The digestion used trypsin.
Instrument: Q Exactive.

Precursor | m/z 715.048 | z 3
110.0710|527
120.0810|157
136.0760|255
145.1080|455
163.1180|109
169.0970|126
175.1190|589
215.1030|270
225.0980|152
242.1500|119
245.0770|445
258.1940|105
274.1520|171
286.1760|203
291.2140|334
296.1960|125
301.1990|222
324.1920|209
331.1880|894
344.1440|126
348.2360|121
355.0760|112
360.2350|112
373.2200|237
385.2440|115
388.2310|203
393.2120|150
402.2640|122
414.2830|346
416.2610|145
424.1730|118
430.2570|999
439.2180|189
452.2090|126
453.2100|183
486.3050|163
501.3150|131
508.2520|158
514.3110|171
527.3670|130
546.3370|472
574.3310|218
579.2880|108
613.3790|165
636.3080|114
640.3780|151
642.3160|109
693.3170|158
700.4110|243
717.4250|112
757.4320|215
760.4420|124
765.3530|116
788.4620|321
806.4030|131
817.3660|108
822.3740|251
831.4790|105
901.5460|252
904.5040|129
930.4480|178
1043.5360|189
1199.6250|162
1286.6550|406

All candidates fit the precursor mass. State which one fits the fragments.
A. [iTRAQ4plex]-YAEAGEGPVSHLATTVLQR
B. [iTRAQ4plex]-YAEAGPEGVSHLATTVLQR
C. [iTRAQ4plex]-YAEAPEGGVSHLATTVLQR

A ([iTRAQ4plex]-YAEAGEGPVSHLATTVLQR).

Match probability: 99%
Peak identities: imm. H at 110.0710; imm. Y at 136.0760; intact tag at 145.1080; y1 at 175.1190; internal LAT at 286.1760; y3 at 416.2610; b3 at 508.2520; b4 at 579.2880; b5 at 636.3080; y6 at 717.4250; b6 at 765.3530; y7 at 788.4620; b7 at 822.3740; y8 at 901.5460